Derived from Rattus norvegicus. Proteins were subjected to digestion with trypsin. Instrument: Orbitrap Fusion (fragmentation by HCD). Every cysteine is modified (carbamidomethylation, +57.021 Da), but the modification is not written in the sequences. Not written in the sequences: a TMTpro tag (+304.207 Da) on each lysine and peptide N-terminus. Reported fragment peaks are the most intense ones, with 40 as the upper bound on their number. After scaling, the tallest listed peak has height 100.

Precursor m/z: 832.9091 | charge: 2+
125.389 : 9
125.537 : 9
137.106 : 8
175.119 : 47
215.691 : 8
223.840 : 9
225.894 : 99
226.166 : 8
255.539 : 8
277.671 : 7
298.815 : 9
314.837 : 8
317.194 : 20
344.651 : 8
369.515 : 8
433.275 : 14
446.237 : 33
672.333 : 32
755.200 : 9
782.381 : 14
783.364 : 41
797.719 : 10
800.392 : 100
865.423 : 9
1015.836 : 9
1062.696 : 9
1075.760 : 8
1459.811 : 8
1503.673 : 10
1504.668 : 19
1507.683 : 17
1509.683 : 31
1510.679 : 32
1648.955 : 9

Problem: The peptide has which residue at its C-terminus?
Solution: R, that is, arginine.

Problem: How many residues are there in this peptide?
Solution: 12 residues in total.

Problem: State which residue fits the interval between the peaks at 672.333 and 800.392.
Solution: The gap comes to 128.059. The residue that fits is glutamine (Q), residue mass 128.059.

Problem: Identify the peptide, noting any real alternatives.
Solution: QESTDQPEEAAR
Est. probability: 0.99

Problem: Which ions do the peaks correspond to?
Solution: y1 at 175.119, y3 at 317.194, y4 at 446.237, y6 at 672.333, y7 at 800.392, b1 at 433.275, b5 at 865.423, y7-18 at 782.381, y7-17 at 783.364

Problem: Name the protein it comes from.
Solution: Spectrin, beta, non-erythrocytic 4 (Sptbn4, A0A0G2K677), residues 2296 to 2307; the same sequence is also encoded elsewhere (other genes: 1).

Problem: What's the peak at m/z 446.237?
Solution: m/z 446.237 is assigned as y4, that is, the last 4 residues (EAAR), charge 1+.